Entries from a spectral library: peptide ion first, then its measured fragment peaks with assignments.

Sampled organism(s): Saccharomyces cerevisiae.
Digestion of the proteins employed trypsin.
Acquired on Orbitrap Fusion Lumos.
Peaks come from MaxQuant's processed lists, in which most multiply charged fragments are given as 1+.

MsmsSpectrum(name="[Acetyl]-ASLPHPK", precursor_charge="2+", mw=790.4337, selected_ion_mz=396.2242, peak_mz=np.array([183.077, 187.143, 201.087, 201.123, 207.124, 224.945, 226.155, 228.793, 235.119, 239.642, 244.166, 249.098, 266.125, 268.166, 277.118, 286.177, 296.161, 298.177, 314.171, 323.146, 330.193, 345.204, 348.203, 363.215, 381.225, 407.238, 435.233, 435.267, 460.266, 478.278, 520.256, 563.296, 564.299, 567.271, 591.363, 667.839, 671.163, 678.394, 743.098, 772.326, 786.367]), int=np.array([7, 2, 18, 7, 21, 2, 13, 2, 100, 4, 98, 2, 7, 17, 2, 4, 9, 2, 2, 4, 2, 3, 3, 3, 14, 12, 27, 3, 3, 86, 7, 3, 4, 5, 7, 2, 2, 35, 2, 2, 2]), ion=["b2-H2O", "", "b2", "internal SL", "internal PH-CO", "", "y2-H2O", "", "internal PH", "y4^2+", "y2", "", "", "", "", "a3", "b3-H2O", "internal SLP", "b3", "", "", "", "internal LPH", "y3-H2O", "y3", "", "internal SLPH", "", "y4-H2O", "y4", "", "", "", "", "y5", "", "", "y6", "", "", ""])
Estimated confidence: 0.99

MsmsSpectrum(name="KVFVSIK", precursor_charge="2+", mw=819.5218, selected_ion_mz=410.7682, peak_mz=np.array([183.149, 185.165, 187.108, 187.144, 197.129, 200.176, 201.124, 210.160, 211.144, 212.103, 215.139, 219.150, 228.171, 247.144, 248.161, 249.160, 260.197, 267.109, 276.154, 282.182, 304.163, 315.204, 316.166, 328.114, 334.177, 346.125, 346.213, 347.229, 349.151, 358.213, 361.245, 402.207, 415.235, 417.246, 429.251, 433.245, 446.298, 457.281, 458.298, 476.271, 482.261, 490.281, 518.335, 526.302, 528.319, 533.346, 538.227, 544.313, 561.340, 564.314, 575.356, 577.313, 581.305, 591.314, 593.366, 605.315, 674.425, 692.435, 702.419, 718.399, 738.397, 803.504, 820.531, 852.422]), int=np.array([35, 17, 5, 37, 7, 5, 5, 5, 13, 5, 5, 19, 5, 31, 6, 24, 27, 8, 10, 4, 8, 16, 25, 5, 26, 5, 7, 49, 4, 5, 8, 10, 11, 10, 14, 8, 20, 4, 4, 4, 4, 6, 4, 5, 4, 5, 24, 5, 6, 14, 4, 5, 6, 4, 100, 21, 5, 75, 4, 5, 4, 19, 21, 12]), ion=["", "", "", "", "", "a2", "", "b2-H2O", "b2-NH3", "", "y4-NH3^2+", "", "b2", "", "", "", "y2", "", "", "", "", "", "internal FVS-H2O", "", "internal FVS", "", "internal VFV", "y3", "", "b3-NH3", "", "", "", "", "", "internal VFVS", "y4", "b4-NH3", "", "", "", "", "", "", "", "a5", "", "b5-NH3", "b5", "", "y5-H2O", "", "", "", "y5", "", "b6", "y6", "", "", "", "", "parent", ""])
Estimated confidence: 0.99

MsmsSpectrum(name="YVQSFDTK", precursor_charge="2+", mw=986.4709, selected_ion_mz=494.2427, peak_mz=np.array([183.113, 185.165, 198.087, 199.181, 201.124, 211.108, 216.098, 217.082, 226.118, 227.176, 228.134, 230.138, 230.150, 235.144, 244.130, 244.167, 248.161, 263.103, 263.139, 344.180, 345.157, 350.135, 354.173, 363.188, 371.697, 375.235, 379.695, 380.197, 391.198, 402.248, 415.163, 437.244, 460.183, 478.194, 485.283, 503.294, 510.256, 515.330, 548.271, 562.214, 564.290, 574.332, 597.289, 600.311, 620.304, 630.357, 632.336, 689.356, 690.312, 707.336, 708.321, 725.346, 743.370, 758.453, 759.346, 760.396, 776.379, 781.364, 782.367, 824.415, 840.409, 873.476, 875.437, 986.575]), int=np.array([3, 3, 4, 12, 5, 5, 5, 4, 3, 3, 13, 3, 4, 100, 3, 3, 43, 3, 13, 3, 3, 3, 7, 9, 4, 4, 3, 3, 4, 3, 3, 3, 12, 7, 4, 5, 9, 12, 7, 3, 10, 5, 33, 3, 13, 27, 11, 5, 6, 23, 56, 56, 7, 17, 3, 33, 3, 9, 9, 22, 4, 16, 16, 27]), ion=["", "", "internal QS-H2O", "", "", "", "internal QS", "internal DT", "", "", "internal VQ", "", "y2-H2O", "a2", "", "", "y2", "internal FD", "b2", "", "", "internal SFD", "y6-H2O^2+", "y3", "", "", "", "", "b3", "", "", "", "", "internal QSFD", "", "", "y4", "", "", "", "", "", "y5", "", "", "", "", "", "", "y6-H2O", "y6-NH3", "y6", "", "", "", "", "", "", "", "y7", "", "", "", ""])
Estimated confidence: 0.99

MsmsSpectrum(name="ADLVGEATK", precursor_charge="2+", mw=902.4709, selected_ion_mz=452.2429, peak_mz=np.array([183.112, 183.149, 185.092, 185.165, 187.071, 187.144, 195.077, 197.128, 199.071, 199.107, 201.123, 211.144, 212.103, 213.123, 213.160, 215.139, 216.098, 226.118, 227.102, 229.118, 230.150, 243.134, 246.156, 248.160, 249.160, 254.150, 258.108, 260.197, 282.181, 286.140, 296.125, 300.155, 306.218, 314.135, 319.198, 339.203, 345.140, 347.229, 353.219, 357.177, 359.156, 383.157, 401.167, 424.292, 430.228, 444.317, 446.215, 448.240, 476.271, 487.252, 489.303, 505.262, 573.325, 576.287, 586.321, 604.331, 626.312, 642.344, 660.358, 688.406, 717.415, 771.388, 789.400, 832.442]), int=np.array([3, 11, 3, 18, 26, 7, 3, 5, 5, 4, 11, 8, 4, 3, 4, 24, 5, 4, 3, 3, 6, 11, 3, 18, 11, 9, 7, 6, 4, 5, 4, 19, 4, 6, 18, 12, 3, 6, 10, 3, 6, 4, 4, 5, 3, 3, 6, 4, 4, 7, 3, 100, 14, 4, 4, 73, 4, 6, 39, 9, 36, 9, 23, 15]), ion=["", "", "", "internal LV-CO", "b2", "", "", "", "", "", "internal DL-CO", "", "", "", "internal LV", "", "", "", "", "internal DL", "y2-H2O", "", "", "y2", "", "", "internal GEA", "", "", "internal VGE", "", "b3", "", "", "y3", "", "", "", "", "internal VGEA", "internal GEAT", "", "", "", "y4-H2O", "", "", "y4", "", "y5-H2O", "", "y5", "", "", "y6-H2O", "y6", "", "", "", "", "y7", "", "", "y8"])
Estimated confidence: 0.99

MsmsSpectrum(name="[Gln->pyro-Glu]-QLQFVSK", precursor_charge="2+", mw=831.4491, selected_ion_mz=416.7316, peak_mz=np.array([183.149, 185.165, 187.108, 187.145, 197.129, 198.124, 199.108, 199.181, 201.123, 207.113, 213.160, 214.119, 215.114, 216.135, 217.082, 217.119, 219.149, 224.140, 225.124, 225.160, 227.115, 231.113, 231.150, 233.165, 234.145, 242.150, 242.187, 245.125, 246.149, 247.144, 248.140, 260.197, 261.160, 270.181, 315.204, 318.182, 319.173, 325.188, 328.187, 330.182, 333.214, 345.975, 353.183, 375.225, 399.164, 413.276, 427.256, 455.230, 470.461, 472.256, 474.199, 474.293, 480.282, 480.321, 488.330, 500.252, 538.241, 573.307, 587.377, 590.331, 591.315, 608.341, 686.444, 740.774]), int=np.array([1, 9, 4, 2, 68, 3, 4, 3, 5, 4, 10, 2, 3, 20, 1, 2, 72, 1, 25, 5, 2, 13, 2, 62, 100, 10, 3, 2, 4, 19, 4, 37, 35, 10, 4, 39, 10, 5, 35, 3, 33, 11, 74, 15, 6, 7, 4, 7, 2, 2, 3, 11, 48, 2, 2, 4, 3, 2, 49, 15, 32, 9, 10, 2]), ion=["", "", "internal VS", "", "a2", "", "", "", "", "b2-H2O", "", "", "", "y2-H2O", "", "y2-NH3", "internal FV-CO", "", "b2", "", "", "", "", "", "y2", "internal LQ", "", "", "", "internal FV", "", "", "", "", "y3-H2O", "", "", "a3", "", "", "y3", "", "b3", "", "", "", "", "", "", "a4", "", "", "y4", "", "", "b4", "", "", "", "y5-H2O", "y5-NH3", "y5", "", ""])
Estimated confidence: 0.99